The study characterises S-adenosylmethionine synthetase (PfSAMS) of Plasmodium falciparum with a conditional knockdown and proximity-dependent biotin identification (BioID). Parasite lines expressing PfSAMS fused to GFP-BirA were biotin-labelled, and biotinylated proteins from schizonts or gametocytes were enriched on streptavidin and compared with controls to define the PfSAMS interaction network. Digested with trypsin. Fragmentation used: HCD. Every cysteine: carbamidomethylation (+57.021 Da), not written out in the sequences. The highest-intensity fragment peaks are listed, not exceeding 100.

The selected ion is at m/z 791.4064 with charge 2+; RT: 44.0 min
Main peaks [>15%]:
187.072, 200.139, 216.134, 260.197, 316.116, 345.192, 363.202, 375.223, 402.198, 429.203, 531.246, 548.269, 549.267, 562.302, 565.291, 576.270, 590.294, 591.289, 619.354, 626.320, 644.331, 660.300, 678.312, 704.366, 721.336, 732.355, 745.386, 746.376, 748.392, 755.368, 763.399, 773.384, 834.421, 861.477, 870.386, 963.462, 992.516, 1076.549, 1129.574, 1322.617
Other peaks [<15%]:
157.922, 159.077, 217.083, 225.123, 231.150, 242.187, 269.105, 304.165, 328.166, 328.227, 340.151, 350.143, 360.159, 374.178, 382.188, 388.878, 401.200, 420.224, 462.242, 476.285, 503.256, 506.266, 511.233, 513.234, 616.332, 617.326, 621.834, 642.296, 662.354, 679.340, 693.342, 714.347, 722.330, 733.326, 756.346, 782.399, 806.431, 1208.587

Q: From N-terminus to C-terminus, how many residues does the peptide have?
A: 13 residues.

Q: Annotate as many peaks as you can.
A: 260.197 (y2 +IK), 375.223 (y3 +D), 506.266 (y4 +M), 619.354 (y5 +I), 748.392 (y6 +E), 861.477 (y7 +I), 992.516 (y8 +M), 1129.574 (y9 +H), 565.291 (y9^2), 621.834 (y10^2 +L), 225.123 (b2 +[-17.0265]-QI), 340.151 (b3 +D), 590.294 (b5 +LH), 721.336 (b6 +M), 834.421 (b7 +I), 963.462 (b8 +E), 1076.549 (b9 +I), 1322.617 (b11 +MD), 242.187 (y2-18), 562.302 (a5), 693.342 (a6), 782.399 (precursor-18^2), 269.105 (internal HM), 360.159 (internal IMD), 374.178 (internal MIE), 511.233 (internal HMIE)

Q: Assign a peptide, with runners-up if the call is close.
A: {"[-17.0265]-QIDLHMIEIMDIK": "confident, 99%"}

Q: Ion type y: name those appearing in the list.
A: y2, y3, y4, y5, y6, y7, y8, y9 and y10.

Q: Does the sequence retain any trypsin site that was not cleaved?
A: The peptide contains none.

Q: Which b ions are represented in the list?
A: b2, b3, b5, b6, b7, b8, b9 and b11.

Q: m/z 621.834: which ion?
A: m/z 621.834 is identified as y10^2, representing the last 10 residues (LHMIEIMDIK), charge 2+.